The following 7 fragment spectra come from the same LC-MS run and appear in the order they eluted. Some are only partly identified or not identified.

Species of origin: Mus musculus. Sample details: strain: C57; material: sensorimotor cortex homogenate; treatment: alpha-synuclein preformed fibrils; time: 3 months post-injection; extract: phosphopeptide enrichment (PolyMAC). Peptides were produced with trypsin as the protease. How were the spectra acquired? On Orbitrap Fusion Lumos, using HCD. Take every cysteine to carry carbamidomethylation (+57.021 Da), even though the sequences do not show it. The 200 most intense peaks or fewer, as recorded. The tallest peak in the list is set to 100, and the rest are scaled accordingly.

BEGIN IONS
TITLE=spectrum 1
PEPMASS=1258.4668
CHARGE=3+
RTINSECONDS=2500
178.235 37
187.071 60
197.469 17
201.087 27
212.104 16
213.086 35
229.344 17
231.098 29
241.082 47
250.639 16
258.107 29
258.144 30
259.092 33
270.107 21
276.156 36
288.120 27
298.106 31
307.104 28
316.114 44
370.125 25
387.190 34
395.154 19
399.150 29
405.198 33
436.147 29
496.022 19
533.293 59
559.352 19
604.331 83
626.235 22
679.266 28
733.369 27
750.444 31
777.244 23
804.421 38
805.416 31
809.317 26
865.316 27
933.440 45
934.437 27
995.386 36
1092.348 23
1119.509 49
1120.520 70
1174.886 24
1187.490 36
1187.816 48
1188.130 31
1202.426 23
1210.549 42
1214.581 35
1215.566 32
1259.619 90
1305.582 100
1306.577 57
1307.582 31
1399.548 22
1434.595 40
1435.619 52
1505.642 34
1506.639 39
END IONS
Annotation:
  187.071 b2
  258.107 AEG internal
  258.144 y2-18
  270.107 GET-18 internal
  276.156 y2
  288.120 GET internal
  316.114 EGE internal
  387.190 y3-18
  405.198 y3
  533.293 y4
  604.331 y5
  733.369 y6
  804.421 y7
  933.440 y8
  934.437 y8 M+1
  1119.509 y10
  1305.582 y12
  1306.577 y12 M+1
  1307.582 y12 M+2
  1434.595 y13
  1505.642 y14
  1506.639 y14 M+1
Proposed sequence: EGS[+79.9663]S[+79.9663]EKDEGEQEEEEGETEAEGEGEEAEAKEEK (prob. 0.55); else EGSS[+79.9663]EKDEGEQEEEEGET[+79.9663]EAEGEGEEAEAKEEK (prob. 0.20); else EGS[+79.9663]SEKDEGEQEEEEGET[+79.9663]EAEGEGEEAEAKEEK (prob. 0.15)
These differ only in where the modification sits.
Measured neutral mass: 3772.379 Da

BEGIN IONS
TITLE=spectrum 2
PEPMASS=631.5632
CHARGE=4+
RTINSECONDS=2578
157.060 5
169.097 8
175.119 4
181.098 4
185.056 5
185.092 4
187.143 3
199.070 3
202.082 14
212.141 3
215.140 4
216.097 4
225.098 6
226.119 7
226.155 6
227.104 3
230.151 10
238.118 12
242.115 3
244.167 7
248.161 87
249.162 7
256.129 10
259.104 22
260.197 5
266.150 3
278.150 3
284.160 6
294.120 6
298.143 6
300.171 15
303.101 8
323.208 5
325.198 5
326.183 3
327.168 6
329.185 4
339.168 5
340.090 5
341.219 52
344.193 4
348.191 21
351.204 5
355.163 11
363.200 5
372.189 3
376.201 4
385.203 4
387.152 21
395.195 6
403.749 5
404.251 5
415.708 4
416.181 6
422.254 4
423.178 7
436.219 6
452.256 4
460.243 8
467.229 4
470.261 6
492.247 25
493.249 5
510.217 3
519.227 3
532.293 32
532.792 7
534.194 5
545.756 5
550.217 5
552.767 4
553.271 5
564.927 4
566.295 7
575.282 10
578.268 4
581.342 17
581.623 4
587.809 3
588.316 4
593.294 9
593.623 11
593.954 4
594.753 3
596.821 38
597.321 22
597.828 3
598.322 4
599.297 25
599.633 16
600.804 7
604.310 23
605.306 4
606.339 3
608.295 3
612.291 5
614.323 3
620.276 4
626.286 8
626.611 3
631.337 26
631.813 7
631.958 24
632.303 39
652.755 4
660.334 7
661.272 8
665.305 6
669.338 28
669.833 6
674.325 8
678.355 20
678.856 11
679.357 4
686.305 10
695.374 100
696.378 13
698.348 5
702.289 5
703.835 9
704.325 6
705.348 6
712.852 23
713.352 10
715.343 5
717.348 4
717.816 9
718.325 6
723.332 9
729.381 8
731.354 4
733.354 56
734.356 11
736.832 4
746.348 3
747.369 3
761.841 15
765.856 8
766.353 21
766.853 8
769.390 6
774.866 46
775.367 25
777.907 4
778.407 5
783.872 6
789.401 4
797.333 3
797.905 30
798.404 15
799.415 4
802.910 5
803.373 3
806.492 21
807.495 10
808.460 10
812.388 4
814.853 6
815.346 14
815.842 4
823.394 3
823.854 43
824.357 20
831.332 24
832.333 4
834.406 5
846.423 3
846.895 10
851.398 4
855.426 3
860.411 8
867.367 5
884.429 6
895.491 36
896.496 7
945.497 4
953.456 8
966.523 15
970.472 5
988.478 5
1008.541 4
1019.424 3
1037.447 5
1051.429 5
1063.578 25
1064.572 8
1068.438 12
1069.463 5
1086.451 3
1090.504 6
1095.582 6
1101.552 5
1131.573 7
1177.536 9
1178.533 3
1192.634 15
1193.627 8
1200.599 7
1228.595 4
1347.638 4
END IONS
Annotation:
  260.197 y2
  325.198 b3-98
  385.203 b7-98^2
  403.749 y7^2
  404.251 y7^2 M+1
  422.254 b4-98
  423.178 b3
  452.256 y8-18^2
  519.227 b9-18^2
  581.342 y5
  596.821 y11^2
  597.321 y11^2 M+1
  597.828 y11^2 M+2
  606.339 b6-98
  678.355 y12^2
  678.856 y12^2 M+1
  679.357 y12^2 M+2
  686.305 b6-18
  806.492 y7
  807.495 y7 M+1
  1008.541 y9
  1037.447 b9-18
  1095.582 y10
  1192.634 y11
Proposed sequence: VRS[+79.9663]PPSYSTLYPSSDPKPSHLK (prob. 0.50); else VRSPPSY[+79.9663]STLYPSSDPKPSHLK (prob. 0.35); else none of these (prob. 0.15)
These differ only in where the modification sits.
Measured neutral mass: 2522.224 Da

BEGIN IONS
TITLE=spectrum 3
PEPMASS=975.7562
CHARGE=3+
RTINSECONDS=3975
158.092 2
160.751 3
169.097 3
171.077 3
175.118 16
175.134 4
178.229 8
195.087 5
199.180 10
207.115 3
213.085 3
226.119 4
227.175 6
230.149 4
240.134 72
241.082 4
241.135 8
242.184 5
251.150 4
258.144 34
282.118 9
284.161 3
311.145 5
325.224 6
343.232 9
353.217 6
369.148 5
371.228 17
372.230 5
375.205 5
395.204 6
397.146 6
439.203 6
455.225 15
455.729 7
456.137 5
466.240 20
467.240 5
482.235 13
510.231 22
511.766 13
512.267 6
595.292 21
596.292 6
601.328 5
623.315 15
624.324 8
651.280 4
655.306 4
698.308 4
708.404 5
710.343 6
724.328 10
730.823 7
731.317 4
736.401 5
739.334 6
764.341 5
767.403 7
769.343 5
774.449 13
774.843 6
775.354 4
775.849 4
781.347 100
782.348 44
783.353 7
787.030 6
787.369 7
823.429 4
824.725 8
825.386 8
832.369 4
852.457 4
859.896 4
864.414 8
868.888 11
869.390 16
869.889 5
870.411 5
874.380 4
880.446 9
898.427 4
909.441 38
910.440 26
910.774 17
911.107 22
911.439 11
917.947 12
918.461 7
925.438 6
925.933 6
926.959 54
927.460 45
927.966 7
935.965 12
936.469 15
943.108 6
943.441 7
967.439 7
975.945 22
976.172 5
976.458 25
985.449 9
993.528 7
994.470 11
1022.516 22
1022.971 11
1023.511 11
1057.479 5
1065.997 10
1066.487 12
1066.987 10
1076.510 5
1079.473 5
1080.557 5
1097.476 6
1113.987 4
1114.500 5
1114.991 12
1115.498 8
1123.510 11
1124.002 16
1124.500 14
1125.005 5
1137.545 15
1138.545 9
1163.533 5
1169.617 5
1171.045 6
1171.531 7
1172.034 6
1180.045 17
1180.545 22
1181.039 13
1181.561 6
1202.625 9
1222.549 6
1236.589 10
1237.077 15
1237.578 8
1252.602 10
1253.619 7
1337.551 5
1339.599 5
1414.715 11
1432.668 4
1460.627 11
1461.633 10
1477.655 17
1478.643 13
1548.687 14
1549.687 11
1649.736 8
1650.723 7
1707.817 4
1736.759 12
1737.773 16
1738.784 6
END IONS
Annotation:
  158.092 y1-17
  175.118 y1
  195.087 GH internal
  199.180 II-28 internal
  227.175 II internal
  230.149 a3
  240.134 b3-18
  241.135 b3-18 M+1
  242.184 LK internal
  251.150 HL internal
  258.144 b3
  282.118 SGH internal
  343.232 a4
  353.217 b4-18
  371.228 b4
  372.230 b4 M+1
  395.204 SGHL internal
  397.146 DSGH internal
  455.225 y8^2
  455.729 y8^2 M+1
  466.240 y4
  467.240 y4 M+1
  511.766 y9^2
  512.267 y9^2 M+1
  595.292 y5
  596.292 y5 M+1
  710.343 b14^2
  724.328 y6
  781.347 y7
  782.348 y7 M+1
  783.353 y7 M+2
  852.457 a9
  880.446 b9
  909.441 y8
  910.440 y8 M+1
  911.439 y8 M+2
  943.108 prec-98^3
  943.441 prec-98^3 M+1
  993.528 b10
  1022.516 y9
  1023.511 y9 M+1
  1080.557 b11
  1114.991 y21-98^2
  1115.498 y21-98^2 M+1
  1137.545 y10
  1138.545 y10 M+1
  1252.602 y11
  1339.599 y12
Proposed sequence: GSIILDSGHLSTAS[+79.9663]S[+79.9663]SDDLKGEEGSFR (prob. 0.30); else GSIILDSGHLST[+79.9663]ASS[+79.9663]SDDLKGEEGSFR (prob. 0.20); else GSIILDSGHLST[+79.9663]AS[+79.9663]SSDDLKGEEGSFR (prob. 0.15); else GSIILDSGHLS[+79.9663]TASS[+79.9663]SDDLKGEEGSFR (prob. 0.05); else none of these (prob. 0.30)
These differ only in where the modification sits.
Measured neutral mass: 2924.247 Da

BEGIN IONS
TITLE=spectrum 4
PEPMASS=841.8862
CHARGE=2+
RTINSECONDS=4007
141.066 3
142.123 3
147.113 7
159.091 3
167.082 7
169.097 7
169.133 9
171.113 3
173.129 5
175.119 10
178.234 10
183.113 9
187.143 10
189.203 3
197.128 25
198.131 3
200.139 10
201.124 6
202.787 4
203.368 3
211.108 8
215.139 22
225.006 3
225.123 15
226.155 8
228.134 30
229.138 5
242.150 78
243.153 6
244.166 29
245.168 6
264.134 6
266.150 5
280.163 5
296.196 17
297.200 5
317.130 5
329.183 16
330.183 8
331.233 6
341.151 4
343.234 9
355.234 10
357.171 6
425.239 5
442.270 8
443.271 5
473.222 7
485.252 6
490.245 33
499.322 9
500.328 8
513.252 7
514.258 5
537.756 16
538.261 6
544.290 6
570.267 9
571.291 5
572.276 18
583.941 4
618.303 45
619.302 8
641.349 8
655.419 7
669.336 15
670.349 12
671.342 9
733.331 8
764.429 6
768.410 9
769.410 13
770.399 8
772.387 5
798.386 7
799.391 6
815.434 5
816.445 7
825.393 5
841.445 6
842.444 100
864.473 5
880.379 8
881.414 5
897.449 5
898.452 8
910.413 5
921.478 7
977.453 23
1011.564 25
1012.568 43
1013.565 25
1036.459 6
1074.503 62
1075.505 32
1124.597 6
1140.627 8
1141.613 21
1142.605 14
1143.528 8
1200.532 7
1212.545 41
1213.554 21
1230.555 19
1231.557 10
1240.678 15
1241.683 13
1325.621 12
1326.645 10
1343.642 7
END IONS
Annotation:
  175.119 y1
  225.123 b2-17
  242.150 b2
  243.153 b2 M+1
  329.183 QIS internal
  330.183 QIS internal M+1
  355.234 b3
  425.239 b4-17
  442.270 b4
  473.222 y4-17
  490.245 y4
  537.756 y9^2
  538.261 y9^2 M+1
  618.303 y5
  619.302 y5 M+1
  733.331 y6
  977.453 y8
  1074.503 y9
  1075.505 y9 M+1
  1143.528 y10-98
  1230.555 y11-98
  1231.557 y11-98 M+1
  1343.642 y12-98
Proposed sequence: LQISS[+79.9663]PPFDQPMSR (prob. 0.98)
PTMs: phosphorylation on S5 | Molecular formula: C70H112N19O25PS | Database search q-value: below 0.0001 | Measured neutral mass: 1681.758 Da

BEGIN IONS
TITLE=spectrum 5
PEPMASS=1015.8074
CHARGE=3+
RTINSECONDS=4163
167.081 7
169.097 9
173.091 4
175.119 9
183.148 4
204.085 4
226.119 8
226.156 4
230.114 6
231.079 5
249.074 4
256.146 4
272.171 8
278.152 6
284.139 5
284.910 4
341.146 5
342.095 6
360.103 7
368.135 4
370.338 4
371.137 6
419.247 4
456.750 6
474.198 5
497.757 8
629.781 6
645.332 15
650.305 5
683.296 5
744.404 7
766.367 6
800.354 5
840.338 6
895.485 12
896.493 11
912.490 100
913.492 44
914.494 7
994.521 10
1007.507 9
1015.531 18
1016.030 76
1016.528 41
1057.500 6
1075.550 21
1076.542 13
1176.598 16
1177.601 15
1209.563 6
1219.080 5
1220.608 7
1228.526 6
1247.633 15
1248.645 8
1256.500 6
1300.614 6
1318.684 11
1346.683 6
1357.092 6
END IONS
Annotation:
  169.097 PA internal
  173.091 AT internal
  175.119 y1
  226.119 QP internal
  226.156 PK internal
  230.114 TQ internal
  256.146 PW-28 internal
  272.171 y2
  284.139 PW internal
  341.146 b3-18
  456.750 y9^2
  645.332 y6
  744.404 y7
  912.490 y9
  913.492 y9 M+1
  914.494 y9 M+2
  1075.550 y10
  1176.598 y11
  1177.601 y11 M+1
  1247.633 y12
  1248.645 y12 M+1
  1318.684 y13
Proposed sequence: ETQPWSS[+79.9663]PKGSEGYLAATYPAVGQTSPR (prob. 0.55); else ETQPWS[+79.9663]SPKGSEGYLAATYPAVGQTSPR (prob. 0.15); else ETQPWSSPKGS[+79.9663]EGYLAATYPAVGQTSPR (prob. 0.10); else ETQPWSSPKGSEGY[+79.9663]LAATYPAVGQTSPR (prob. 0.05); else none of these (prob. 0.15)
These differ only in where the modification sits.
Measured neutral mass: 3044.400 Da

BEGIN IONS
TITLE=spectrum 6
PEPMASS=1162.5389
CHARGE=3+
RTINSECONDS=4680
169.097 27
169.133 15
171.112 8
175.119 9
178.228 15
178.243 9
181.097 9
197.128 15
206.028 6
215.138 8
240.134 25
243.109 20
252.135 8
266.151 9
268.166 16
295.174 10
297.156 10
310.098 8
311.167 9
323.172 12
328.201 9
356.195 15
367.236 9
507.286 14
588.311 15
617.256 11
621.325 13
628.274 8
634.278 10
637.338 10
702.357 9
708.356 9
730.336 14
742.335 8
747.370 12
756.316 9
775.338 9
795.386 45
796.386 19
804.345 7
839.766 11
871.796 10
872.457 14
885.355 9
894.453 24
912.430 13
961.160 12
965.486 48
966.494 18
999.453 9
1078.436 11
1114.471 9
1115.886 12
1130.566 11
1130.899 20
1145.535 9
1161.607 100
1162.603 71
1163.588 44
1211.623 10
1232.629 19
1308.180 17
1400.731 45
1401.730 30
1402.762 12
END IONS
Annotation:
  240.134 PAA internal
  243.109 b3
  268.166 APV internal
  297.156 QPA internal
  311.167 y6^2
  328.201 a4
  356.195 b4
  367.236 PVAV internal
  507.286 y5
  617.256 b6-17
  621.325 y6
  634.278 b6
  708.356 y7
  730.336 b7-17
  747.370 b7
  795.386 y8
  796.386 y8 M+1
  894.453 y9
  965.486 y10
  966.494 y10 M+1
  1232.629 y13
  1400.731 y15
  1401.730 y15 M+1
Proposed sequence: AGNLYDISEDNS[+79.9663]LQELDQPAAPVAVSSNASTTK (prob. 0.60); else AGNLYDIS[+79.9663]EDNSLQELDQPAAPVAVSSNASTTK (prob. 0.25)
These differ only in where the modification sits.
Measured neutral mass: 3484.595 Da

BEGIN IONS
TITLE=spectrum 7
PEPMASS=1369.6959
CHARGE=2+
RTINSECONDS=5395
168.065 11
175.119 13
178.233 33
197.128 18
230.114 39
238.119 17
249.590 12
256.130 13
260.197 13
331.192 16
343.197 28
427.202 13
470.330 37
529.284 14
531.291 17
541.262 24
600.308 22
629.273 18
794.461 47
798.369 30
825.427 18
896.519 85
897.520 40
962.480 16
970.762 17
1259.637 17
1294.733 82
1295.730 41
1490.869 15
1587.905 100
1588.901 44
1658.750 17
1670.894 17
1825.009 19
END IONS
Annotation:
  197.128 PV internal
  230.114 b2
  260.197 y2
  343.197 b3
  470.330 y4
  529.284 b4
  600.308 b5
  629.273 PGT[+79.9663]PPV internal
  794.461 y15^2
  798.369 b7-18
  896.519 y8
  897.520 y8 M+1
  1294.733 y12
  1295.730 y12 M+1
  1490.869 y14
  1587.905 y15
  1588.901 y15 M+1
  1825.009 y18-98
Proposed sequence: TQLWASEPGT[+79.9663]PPVPTSLPSQNPILK (prob. 0.55); else TQLWAS[+79.9663]EPGTPPVPTSLPSQNPILK (prob. 0.30)
These differ only in where the modification sits.
Measured neutral mass: 2737.377 Da